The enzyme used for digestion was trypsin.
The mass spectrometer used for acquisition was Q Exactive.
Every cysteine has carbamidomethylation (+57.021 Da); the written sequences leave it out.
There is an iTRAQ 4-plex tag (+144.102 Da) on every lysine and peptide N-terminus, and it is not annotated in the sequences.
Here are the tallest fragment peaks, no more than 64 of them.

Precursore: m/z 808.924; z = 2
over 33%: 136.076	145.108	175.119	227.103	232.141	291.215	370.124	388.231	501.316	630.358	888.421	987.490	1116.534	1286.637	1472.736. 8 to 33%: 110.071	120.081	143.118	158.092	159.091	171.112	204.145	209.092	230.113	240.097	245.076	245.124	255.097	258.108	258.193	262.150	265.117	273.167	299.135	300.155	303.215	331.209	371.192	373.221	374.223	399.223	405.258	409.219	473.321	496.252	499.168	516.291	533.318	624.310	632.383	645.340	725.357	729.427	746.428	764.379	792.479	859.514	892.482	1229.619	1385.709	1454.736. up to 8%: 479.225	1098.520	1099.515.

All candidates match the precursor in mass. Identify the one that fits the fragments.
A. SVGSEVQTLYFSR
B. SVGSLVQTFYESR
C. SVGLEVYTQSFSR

Candidate C: SVGLEVYTQSFSR. Matched b and y ion counts: 9 for A, 8 for B and 19 for C.

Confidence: confident
Identified fragments:
232.141  b1
388.231  b3
630.358  b5
145.108  tag ion
1286.637  y11
987.490  y8
175.119  y1
888.421  y7
1116.534  y9
136.076  imm(Y)
501.316  b4
204.145  a1
1385.709  y12
300.155  GLE internal
331.209  b2
473.321  a4
725.357  y6
729.427  b6
120.081  imm(F)
303.215  a2
245.124  y2-NH3
1229.619  y10
409.219  y3
399.223  VGLE internal
158.092  y1-NH3
496.252  y4
171.112  GL internal
262.150  y2
265.117  YT internal
143.118  GL-CO internal
624.310  y5
230.113  TQ internal
892.482  b7
479.225  y4-NH3
1099.515  y9-NH3
1098.520  y9-H2O